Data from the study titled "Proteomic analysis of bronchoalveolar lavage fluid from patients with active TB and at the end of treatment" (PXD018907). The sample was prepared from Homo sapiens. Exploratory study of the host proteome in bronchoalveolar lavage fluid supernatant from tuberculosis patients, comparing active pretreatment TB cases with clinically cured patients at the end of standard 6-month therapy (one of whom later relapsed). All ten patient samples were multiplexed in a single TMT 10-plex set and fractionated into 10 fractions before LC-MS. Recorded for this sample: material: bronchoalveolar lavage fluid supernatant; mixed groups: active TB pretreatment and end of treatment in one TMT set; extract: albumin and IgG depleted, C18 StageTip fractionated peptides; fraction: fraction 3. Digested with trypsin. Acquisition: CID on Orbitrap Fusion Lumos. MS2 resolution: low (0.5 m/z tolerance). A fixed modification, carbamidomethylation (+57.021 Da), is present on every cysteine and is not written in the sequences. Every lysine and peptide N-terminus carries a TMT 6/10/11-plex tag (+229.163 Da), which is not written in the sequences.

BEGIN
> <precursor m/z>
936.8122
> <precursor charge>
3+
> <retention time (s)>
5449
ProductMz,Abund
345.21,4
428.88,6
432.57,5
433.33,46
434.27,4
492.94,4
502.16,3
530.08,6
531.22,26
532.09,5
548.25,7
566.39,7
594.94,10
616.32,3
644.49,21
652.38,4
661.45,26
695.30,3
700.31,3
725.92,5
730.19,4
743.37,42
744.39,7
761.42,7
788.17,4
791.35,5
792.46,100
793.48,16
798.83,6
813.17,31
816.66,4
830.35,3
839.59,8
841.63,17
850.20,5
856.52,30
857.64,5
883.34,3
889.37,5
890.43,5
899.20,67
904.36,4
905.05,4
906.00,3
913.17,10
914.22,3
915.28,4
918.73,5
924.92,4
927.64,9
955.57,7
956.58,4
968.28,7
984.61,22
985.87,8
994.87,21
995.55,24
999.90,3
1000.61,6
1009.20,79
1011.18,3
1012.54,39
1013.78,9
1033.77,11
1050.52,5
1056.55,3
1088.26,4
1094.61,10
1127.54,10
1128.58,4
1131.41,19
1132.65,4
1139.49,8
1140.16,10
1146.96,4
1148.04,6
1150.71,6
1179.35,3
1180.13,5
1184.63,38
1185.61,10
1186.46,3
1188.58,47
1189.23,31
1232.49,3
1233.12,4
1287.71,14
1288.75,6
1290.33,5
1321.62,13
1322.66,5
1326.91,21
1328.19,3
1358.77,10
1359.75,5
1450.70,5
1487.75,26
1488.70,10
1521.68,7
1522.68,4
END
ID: DADIVIQFGVAEHGDGYPFDGK (99%)
Molecular formula: C122[13C]8H192N28[15N]2O39 | Intensity explained: 75% | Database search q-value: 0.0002 | Protein match: Matrix metalloproteinase-9 (MMP9, P14780) | Position in protein: 163-184 | Neutral mass: 2807.415 Da
Interpreted peaks: y2 = 433.33, y3 = 548.25, y4 = 695.30, y5 = 792.46, y6 = 955.57, y7 = 1012.54, y8 = 1127.54, y9 = 1184.63, y10 = 1321.62, y10²⁺ = 661.45, y11 = 1450.70, y11²⁺ = 725.92, y12 = 1521.68, y12²⁺ = 761.42, y14²⁺ = 839.59, y15²⁺ = 913.17, y17²⁺ = 1033.77, y19²⁺ = 1139.49, b1 = 345.21, b3 = 531.22, b5 = 743.37, b6 = 856.52, b7 = 984.61, b9²⁺ = 594.94, b10 = 1287.71, b11 = 1358.77, b12 = 1487.75, b13²⁺ = 813.17, b14²⁺ = 841.63, b15²⁺ = 899.20, b16²⁺ = 927.64, b17²⁺ = 1009.20, y7-NH3 = 995.55, b4 or b10²⁺ = 644.49, b19²⁺ or y19-NH3²⁺ = 1131.41, b20²⁺ or b9 = 1188.58, y2 iso1 = 434.27, b3 iso1 = 532.09, y5 iso1 = 793.48, b6 iso1 = 857.64, y8 iso1 = 1128.58, y9 iso1 = 1185.61, b10 iso1 = 1288.75, y10 iso1 = 1322.66, b11 iso1 = 1359.75, b12 iso1 = 1488.70, y12 iso1 = 1522.68